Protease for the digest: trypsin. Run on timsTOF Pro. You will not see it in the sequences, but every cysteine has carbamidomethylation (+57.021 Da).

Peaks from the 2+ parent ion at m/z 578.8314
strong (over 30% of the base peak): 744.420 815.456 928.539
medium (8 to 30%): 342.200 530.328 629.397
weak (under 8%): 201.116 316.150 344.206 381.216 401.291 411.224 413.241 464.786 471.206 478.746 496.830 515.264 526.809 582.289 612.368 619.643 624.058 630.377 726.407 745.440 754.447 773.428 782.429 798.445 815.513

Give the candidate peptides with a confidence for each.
{"DILADVELLR": "99%"}

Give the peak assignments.
b3 at 342.200, y3 at 401.291, b4 at 413.241, y8(2+) at 464.786, y4 at 530.328, y5-NH3 at 612.368, y5 at 629.397, y6-H2O at 726.407, y6 at 744.420, y7-NH3 at 798.445, y7 at 815.456, y8 at 928.539

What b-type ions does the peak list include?
b3 and b4.

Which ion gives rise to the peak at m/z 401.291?
The m/z 401.291 peak is y3, meaning the last 3 residues (LLR), charge 1+.

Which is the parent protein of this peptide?
Tryptophanase (Amuc_1995, B2UP35), residues 407 to 416.

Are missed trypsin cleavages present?
No.